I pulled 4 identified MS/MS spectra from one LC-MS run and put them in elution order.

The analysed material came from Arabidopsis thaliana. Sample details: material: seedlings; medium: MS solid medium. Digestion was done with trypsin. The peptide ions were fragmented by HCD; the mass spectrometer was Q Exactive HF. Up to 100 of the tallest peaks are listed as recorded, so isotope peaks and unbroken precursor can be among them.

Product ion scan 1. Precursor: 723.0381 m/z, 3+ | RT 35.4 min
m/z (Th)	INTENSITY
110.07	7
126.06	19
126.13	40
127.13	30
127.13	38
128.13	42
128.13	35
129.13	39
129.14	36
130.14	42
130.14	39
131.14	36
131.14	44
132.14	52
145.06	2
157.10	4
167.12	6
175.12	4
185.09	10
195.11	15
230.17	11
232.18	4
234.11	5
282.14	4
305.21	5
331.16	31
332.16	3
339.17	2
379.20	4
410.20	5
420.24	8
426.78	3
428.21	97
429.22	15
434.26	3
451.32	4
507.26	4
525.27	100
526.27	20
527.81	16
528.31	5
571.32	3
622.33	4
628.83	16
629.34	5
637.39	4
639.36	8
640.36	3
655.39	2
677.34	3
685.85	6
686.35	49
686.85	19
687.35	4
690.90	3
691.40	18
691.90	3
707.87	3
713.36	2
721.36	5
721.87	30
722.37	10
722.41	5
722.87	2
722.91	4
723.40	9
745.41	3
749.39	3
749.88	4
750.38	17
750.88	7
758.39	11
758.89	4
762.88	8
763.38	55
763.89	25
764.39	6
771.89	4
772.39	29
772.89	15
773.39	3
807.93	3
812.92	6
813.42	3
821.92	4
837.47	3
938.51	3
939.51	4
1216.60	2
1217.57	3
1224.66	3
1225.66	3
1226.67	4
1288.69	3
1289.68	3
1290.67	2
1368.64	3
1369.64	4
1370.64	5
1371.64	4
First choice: (+304.21)-DK(+304.21)SDSDDATVPPPSGA
Conf.: 99%
Mods: a TMTpro tag on the N-terminus and a TMTpro tag on K2
Precursor error: -0.6 ppm
From protein: At3g63160 (OEP6, Q9M1X3)
Residues whose order the peaks leave open: S3-D4, A8-T9, S14-A16
Fragment assignments:
reporter ion 126.13
reporter ion 127.13
reporter ion 127.13
reporter ion 128.13
reporter ion 128.13
reporter ion 129.13
reporter ion 129.14
reporter ion 130.14
reporter ion 130.14
reporter ion 131.14
reporter ion 131.14
reporter ion 132.14
SG internal 145.06
PS-CO internal 157.10
PP-CO internal 167.12
PS internal 185.09
PP internal 195.11
y3 234.11
PPS internal 282.14
intact tag 305.21
y4 331.16
y4 isotope 332.16
PPSG internal 339.17
PPPS internal 379.20
y5-H2O 410.20
b1 420.24
b2++ 426.78
y5 428.21
y5 isotope 429.22
y6-H2O 507.26
y6 525.27
y6 isotope 526.27
b4++ 527.81
b4++ isotope 528.31
b5++ 571.32
b6++ 628.83
b6++ isotope 629.34
b7-H2O++ 677.34
b7++ 686.35
b7++ isotope 686.85
b7++ 2nd isotope 687.35
b8-NH3++ 713.36
b9-H2O++ 763.38
b9-H2O++ isotope 763.89
b9-H2O++ 2nd isotope 764.39
b9++ 772.39
b9++ isotope 772.89
b9++ 2nd isotope 773.39
b10-H2O++ 812.92
b10-H2O++ isotope 813.42
b10++ 821.92

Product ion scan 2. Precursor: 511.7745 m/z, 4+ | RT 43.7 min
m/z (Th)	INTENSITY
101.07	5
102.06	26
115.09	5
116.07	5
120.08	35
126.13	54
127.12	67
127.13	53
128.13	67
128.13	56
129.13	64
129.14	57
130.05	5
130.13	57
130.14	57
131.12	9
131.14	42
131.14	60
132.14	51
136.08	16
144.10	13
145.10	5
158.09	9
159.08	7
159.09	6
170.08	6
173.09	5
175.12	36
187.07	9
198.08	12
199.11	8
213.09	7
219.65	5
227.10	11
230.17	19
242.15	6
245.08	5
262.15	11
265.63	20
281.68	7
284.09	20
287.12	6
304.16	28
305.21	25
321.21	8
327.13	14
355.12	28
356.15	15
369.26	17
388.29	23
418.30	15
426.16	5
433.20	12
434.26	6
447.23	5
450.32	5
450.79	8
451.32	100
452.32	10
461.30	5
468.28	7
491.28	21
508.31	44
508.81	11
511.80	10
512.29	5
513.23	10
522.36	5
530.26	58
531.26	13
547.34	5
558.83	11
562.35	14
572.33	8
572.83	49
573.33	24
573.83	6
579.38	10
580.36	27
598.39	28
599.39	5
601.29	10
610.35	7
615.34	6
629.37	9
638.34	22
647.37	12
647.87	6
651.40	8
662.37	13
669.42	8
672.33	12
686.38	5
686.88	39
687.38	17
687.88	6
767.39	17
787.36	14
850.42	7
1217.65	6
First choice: (+304.21)-K(+304.21)YDEIDAAPEER
Conf.: 99%
Mods: a TMTpro tag on the N-terminus and a TMTpro tag on K1
Precursor error: -3.9 ppm
Residues whose order the peaks leave open: none
Fragment assignments:
imm. E 102.06
reporter ion 126.13
reporter ion 127.12
reporter ion 127.13
reporter ion 128.13
reporter ion 128.13
reporter ion 129.13
reporter ion 129.14
reporter ion 130.13
reporter ion 130.14
reporter ion 131.14
reporter ion 131.14
reporter ion 132.14
imm. Y 136.08
y1-NH3 158.09
y1 175.12
y4++ 265.63
y2 304.16
intact tag 305.21
PEE internal 356.15
b1++ 369.26
y3 433.20
b2++ 450.79
b3++ 508.31
b3++ isotope 508.81
y4 530.26
y4 isotope 531.26
b4++ 572.83
b4++ isotope 573.33
b4++ 2nd isotope 573.83
y5 601.29
b5++ 629.37
y6 672.33
b6++ 686.88
b6++ isotope 687.38
b6++ 2nd isotope 687.88
y7 787.36

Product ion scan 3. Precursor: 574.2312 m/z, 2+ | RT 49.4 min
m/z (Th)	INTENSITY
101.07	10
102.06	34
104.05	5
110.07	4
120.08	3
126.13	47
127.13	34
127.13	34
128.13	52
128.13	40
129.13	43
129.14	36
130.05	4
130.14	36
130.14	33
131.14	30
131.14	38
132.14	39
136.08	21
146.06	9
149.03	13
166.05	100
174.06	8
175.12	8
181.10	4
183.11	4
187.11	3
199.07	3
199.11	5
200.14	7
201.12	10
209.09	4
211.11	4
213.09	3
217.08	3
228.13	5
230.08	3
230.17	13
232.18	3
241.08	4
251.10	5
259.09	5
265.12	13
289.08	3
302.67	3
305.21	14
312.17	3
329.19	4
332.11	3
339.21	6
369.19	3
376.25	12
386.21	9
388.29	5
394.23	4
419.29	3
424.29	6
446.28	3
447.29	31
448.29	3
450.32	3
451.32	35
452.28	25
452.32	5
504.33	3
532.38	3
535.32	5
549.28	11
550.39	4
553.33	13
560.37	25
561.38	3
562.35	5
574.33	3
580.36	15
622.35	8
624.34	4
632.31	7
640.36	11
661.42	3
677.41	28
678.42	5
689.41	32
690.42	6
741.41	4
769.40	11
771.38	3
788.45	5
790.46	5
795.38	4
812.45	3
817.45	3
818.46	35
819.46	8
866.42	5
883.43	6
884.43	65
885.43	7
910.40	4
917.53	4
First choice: (+42.01)-MDYM(+15.99)YGPGR
Conf.: 90%
Mods: acetylation on the N-terminus and oxidation on M4
Precursor error: +0.4 ppm
Residues whose order the peaks leave open: Y3-M4, P7-G8
Fragment assignments:
imm. M 104.05
reporter ion 126.13
reporter ion 127.13
reporter ion 127.13
reporter ion 128.13
reporter ion 128.13
reporter ion 129.13
reporter ion 129.14
reporter ion 130.14
reporter ion 130.14
reporter ion 131.14
reporter ion 131.14
reporter ion 132.14
imm. Y 136.08
a1 146.06
b1 174.06
y1 175.12
b2 289.08
y3-NH3 312.17
y3 329.19
y4-NH3 369.19
y4 386.21
y5 549.28
y6-CH4SO 632.31
y7-CH4SO 795.38
y8-CH4SO 910.40

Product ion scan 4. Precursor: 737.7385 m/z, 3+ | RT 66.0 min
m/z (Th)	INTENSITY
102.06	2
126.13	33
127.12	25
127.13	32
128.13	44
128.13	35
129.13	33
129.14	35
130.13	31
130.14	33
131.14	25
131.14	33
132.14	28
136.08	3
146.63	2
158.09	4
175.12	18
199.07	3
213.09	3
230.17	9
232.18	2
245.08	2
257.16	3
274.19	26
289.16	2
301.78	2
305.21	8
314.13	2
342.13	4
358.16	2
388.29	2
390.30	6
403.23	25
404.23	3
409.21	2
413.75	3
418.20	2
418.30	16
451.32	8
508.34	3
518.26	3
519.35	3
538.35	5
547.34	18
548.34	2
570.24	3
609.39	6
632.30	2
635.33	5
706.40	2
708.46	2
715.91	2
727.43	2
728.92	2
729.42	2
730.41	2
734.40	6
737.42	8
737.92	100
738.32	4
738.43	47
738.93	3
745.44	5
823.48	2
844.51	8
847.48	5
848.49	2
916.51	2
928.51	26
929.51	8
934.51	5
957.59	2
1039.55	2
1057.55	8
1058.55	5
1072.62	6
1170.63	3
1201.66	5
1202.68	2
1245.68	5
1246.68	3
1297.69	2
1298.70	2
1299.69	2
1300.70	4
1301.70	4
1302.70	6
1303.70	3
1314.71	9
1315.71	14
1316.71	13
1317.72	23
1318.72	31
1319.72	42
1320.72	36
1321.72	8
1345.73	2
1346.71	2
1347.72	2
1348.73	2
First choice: (+304.21)-DSQVLSPDEIDVASK(+304.21)
Conf.: 90%
Mods: a TMTpro tag on the N-terminus and a TMTpro tag on K15
Precursor error: +0.4 ppm
Residues whose order the peaks leave open: D1-Q3, P7-I10
Fragment assignments:
imm. E 102.06
reporter ion 126.13
reporter ion 127.12
reporter ion 127.13
reporter ion 128.13
reporter ion 128.13
reporter ion 129.13
reporter ion 129.14
reporter ion 130.13
reporter ion 130.14
reporter ion 131.14
reporter ion 131.14
reporter ion 132.14
intact tag 305.21
y1 451.32
y2 538.35
y3 609.39
b3 635.33
a4 706.40
y4 708.46
y11-H2O++ 730.41
b4 734.40
y5 823.48
b5 847.48
b5 isotope 848.49
b6-H2O 916.51
b6 934.51
y10-H2O 1346.71
y10-H2O isotope 1347.72
y10-H2O 2nd isotope 1348.73